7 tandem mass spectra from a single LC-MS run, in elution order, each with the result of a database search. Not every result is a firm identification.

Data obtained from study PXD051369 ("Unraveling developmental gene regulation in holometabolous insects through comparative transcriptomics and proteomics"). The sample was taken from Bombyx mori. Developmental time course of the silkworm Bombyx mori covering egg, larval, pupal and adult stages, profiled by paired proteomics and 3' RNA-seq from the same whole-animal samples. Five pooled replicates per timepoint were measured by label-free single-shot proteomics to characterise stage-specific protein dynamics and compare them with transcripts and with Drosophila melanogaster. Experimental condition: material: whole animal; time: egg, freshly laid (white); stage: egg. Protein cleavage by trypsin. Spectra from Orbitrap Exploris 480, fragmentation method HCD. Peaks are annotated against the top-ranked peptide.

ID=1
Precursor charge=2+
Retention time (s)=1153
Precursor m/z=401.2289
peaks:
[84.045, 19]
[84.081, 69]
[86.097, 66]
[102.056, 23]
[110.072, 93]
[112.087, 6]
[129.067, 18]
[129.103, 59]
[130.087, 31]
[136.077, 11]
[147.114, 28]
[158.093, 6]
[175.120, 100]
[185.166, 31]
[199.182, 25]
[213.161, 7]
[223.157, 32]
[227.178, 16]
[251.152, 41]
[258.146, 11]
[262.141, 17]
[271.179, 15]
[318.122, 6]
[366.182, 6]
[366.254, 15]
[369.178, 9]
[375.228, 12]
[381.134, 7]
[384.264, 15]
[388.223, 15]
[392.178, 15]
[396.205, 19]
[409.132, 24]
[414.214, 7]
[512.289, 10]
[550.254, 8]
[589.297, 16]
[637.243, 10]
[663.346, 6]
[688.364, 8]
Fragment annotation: 147.114: y1, 388.223: y4, 589.297: y6, 688.364: y7, 213.161: b2, 129.103: y1-H2O, 130.087: y1-NH3, 185.166: a2, 84.081: Imm-K-NH3, 86.097: Imm-L/I
Peptide candidates:
1. IVNSPSGK - 80%

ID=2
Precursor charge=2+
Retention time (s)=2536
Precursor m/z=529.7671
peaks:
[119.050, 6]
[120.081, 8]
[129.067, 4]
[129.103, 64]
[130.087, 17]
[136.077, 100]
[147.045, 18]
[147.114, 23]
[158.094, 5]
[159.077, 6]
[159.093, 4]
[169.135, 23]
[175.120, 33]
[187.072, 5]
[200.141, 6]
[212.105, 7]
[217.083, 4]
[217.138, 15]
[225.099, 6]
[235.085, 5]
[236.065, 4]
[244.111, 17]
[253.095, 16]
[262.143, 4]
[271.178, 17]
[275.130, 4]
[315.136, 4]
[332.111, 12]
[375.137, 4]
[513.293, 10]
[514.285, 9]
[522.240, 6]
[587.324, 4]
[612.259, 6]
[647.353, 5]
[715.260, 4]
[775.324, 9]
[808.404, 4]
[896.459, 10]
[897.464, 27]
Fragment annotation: -
Peptide candidates: unassigned

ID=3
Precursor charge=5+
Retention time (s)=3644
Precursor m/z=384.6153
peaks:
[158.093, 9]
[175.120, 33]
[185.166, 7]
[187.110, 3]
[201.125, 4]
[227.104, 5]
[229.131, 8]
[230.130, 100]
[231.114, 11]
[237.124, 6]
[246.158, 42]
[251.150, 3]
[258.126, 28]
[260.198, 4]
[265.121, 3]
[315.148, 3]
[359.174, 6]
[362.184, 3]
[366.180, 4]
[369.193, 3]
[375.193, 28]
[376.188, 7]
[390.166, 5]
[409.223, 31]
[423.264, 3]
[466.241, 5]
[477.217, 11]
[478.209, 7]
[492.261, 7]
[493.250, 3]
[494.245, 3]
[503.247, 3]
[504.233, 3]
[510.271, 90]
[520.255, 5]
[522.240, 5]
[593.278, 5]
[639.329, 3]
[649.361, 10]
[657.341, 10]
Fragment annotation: 260.198: y2, 423.264: y3, 649.361: y5, 185.166: a2
Peptide candidates:
1. LVDLHHGEQLKPEYLK - 60%

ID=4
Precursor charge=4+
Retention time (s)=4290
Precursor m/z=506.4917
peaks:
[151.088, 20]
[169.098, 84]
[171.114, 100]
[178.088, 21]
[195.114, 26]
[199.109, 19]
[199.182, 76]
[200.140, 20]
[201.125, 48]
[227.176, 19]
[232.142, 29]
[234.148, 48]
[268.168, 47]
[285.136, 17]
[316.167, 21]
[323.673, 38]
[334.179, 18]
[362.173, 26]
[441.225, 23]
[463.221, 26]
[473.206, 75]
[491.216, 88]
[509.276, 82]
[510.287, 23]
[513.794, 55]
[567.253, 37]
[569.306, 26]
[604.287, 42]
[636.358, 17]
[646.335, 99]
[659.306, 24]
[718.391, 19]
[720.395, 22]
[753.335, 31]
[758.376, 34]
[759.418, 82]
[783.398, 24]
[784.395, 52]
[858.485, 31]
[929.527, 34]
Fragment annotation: -
Peptide candidates: no peptide assigned

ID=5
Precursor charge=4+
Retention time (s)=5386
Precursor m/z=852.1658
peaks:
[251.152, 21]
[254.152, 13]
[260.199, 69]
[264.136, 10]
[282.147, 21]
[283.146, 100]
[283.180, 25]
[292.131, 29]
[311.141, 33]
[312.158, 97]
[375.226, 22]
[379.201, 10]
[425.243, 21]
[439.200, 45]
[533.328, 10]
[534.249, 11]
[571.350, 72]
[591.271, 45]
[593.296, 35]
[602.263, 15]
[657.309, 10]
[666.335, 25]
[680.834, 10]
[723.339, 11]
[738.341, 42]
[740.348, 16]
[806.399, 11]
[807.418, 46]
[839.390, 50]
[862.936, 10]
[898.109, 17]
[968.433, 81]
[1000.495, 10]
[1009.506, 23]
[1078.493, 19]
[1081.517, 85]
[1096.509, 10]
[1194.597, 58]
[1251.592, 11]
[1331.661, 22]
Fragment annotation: 534.249: y5, 591.271: y6, 738.341: y7, 839.390: y8, 968.433: y9, 1081.517: y10, 1194.597: y11, 1331.661: y12, 666.335: y12^2+, 807.418: y15^2+, 1009.506: y19^2+, 311.141: b2, 439.200: b3, 602.263: b4, 1251.592: b10, 723.339: b12^2+, 862.936: y16-H2O^2+, 1000.495: y19-H2O^2+, 283.146: a2, 251.152: int. IH, 264.136: int. YQ-CO, 283.180: int. PGK, 292.131: int. YQ
Peptide candidates:
1. FYQYIHDQVGHGAFEPGKHLIETFGGAAC(cam)R - 99%
Mods: carbamidomethylation on C29; Formula: C155H221N43O43S; Backbone bonds with an ion: 15 of 29; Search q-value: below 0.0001; Protein match: Egg-specific protein (693022, Q17219)

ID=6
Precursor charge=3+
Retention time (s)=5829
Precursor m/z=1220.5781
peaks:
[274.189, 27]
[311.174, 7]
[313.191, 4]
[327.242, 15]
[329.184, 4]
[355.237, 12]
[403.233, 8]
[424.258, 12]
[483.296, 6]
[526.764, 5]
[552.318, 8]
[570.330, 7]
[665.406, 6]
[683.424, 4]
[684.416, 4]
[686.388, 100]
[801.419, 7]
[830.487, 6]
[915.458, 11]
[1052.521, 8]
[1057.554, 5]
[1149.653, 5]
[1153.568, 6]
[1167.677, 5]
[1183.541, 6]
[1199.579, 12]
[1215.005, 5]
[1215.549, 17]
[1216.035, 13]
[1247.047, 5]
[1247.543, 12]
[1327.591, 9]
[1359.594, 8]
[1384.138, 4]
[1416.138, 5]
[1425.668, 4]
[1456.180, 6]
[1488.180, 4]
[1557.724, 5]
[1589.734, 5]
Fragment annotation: 274.189: y2, 403.233: y3, 686.388: y6, 801.419: y7, 915.458: y8, 1052.521: y9, 526.764: y9^2+, 1153.568: y10, 1247.047: y22^2+, 355.237: b4, 483.296: b5, 570.330: b6, 830.487: b8, 552.318: b6-H2O, 665.406: b7-H2O, 1149.653: b11-H2O, 327.242: a4, 311.174: int. IQS-H2O, 313.191: int. AIQ, 329.184: int. IQS, 1247.543: y22^2+ isotope
Peptide candidates:
1. VAAIQSIFISHPTGEMM(ox)QAM(ox)AEMTHNDPSVEVR - 25%
2. VAAIQSIFISHPTGEM(ox)MQAM(ox)AEMTHNDPSVEVR - 20%
3. VAAIQSIFISHPTGEM(ox)M(ox)QAMAEMTHNDPSVEVR - 15%
4. VAAIQSIFISHPTGEMMQAM(ox)AEM(ox)THNDPSVEVR - 10%
Too few site-determining ions to place the modification firmly.

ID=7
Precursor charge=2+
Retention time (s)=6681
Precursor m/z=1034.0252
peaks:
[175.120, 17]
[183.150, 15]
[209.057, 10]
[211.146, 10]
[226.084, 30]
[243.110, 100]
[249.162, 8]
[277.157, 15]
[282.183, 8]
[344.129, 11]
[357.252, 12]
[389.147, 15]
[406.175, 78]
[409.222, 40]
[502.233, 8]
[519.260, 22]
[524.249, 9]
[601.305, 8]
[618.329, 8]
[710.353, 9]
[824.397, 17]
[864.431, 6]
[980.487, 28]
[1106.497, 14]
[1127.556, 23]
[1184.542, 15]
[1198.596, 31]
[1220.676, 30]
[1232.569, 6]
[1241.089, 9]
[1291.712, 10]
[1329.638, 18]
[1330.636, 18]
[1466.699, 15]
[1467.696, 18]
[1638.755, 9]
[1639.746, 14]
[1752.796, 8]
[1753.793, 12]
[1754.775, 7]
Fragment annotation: 357.252: y3, 1220.676: y11, 1291.712: y12, 344.129: b3
Peptide candidates:
1. DMPIATM(ox)APGALSFYQPLK - 60%
Apparently also in the isolation window: NQYLVLGVGTNWNGDHMAFGVNSVDSFR [z=3] - 175.120: y1, 243.110: b2, 406.175: b3, 409.222: y3, 519.260: b4, 524.249: y4, 618.329: b5